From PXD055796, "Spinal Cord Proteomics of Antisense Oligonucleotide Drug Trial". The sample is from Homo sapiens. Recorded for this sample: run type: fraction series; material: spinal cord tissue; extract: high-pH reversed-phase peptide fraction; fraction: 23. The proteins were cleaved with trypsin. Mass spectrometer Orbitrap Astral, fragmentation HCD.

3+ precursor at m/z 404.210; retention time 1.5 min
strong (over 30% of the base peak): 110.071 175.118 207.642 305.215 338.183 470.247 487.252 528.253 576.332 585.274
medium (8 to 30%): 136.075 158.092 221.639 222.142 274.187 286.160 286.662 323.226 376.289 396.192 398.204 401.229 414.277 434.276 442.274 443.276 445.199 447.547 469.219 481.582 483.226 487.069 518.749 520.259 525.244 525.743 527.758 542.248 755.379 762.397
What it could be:
1. [TMTpro]-DRDDMVR (confidence 95%)
Modifications: a TMTpro tag on the N-terminus | Precursor neutral mass: 1209.608 Da
Peak labels: 158.092 y1-NH3, 175.118 y1, 274.187 y2, 396.192 y6(2+), 398.204 p-H2O(3+), 469.219 b5(2+), 518.749 b6(2+), 520.259 y4, 576.332 b2